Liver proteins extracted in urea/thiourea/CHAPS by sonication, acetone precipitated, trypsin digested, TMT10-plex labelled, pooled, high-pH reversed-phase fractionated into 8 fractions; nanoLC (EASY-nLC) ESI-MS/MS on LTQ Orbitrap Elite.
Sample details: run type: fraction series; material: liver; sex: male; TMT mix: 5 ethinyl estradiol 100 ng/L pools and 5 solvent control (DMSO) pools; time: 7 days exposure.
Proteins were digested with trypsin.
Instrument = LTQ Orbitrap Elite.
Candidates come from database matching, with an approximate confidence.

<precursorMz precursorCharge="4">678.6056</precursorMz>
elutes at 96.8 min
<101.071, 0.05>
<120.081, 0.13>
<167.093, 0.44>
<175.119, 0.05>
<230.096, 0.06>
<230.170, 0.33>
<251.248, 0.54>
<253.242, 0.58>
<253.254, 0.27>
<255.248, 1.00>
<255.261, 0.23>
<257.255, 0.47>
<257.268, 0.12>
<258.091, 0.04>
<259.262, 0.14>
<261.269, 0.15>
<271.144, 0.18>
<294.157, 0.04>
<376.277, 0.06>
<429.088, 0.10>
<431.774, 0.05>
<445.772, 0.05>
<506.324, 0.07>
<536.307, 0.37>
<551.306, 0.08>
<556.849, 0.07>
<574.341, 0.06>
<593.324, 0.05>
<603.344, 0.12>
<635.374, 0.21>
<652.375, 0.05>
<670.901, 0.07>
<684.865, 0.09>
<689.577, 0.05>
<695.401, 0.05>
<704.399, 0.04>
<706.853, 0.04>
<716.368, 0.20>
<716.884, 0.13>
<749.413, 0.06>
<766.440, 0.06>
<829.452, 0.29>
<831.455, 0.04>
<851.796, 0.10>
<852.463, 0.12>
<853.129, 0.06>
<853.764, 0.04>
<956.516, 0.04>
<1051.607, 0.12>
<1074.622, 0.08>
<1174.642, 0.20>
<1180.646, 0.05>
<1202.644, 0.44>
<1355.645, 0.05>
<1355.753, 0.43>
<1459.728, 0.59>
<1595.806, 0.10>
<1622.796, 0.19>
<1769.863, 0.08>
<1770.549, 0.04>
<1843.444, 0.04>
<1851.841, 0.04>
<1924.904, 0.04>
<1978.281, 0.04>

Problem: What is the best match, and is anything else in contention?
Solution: [+229.1629]-AYRPGQAQTPC[+57.0215]YFIH[+57.0215]VC[+57.0215]K[+229.1629] (high)

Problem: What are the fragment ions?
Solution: b11+ 1459.73, b9+ 1202.64, y2+ 536.31, cleaved tag 230.17, y4+ 829.45, y3+ 635.37, b12+ 1622.80, immonium F 120.08, b3-NH3+ 603.34, b13+ 1769.86, b8++ 551.31, y1+ 376.28, immonium Q 101.07, b7-NH3+ 956.52, y8++ 706.85

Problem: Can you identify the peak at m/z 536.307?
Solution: It is y2+ at m/z 536.307: the last 2 residues (CK), charge 1+.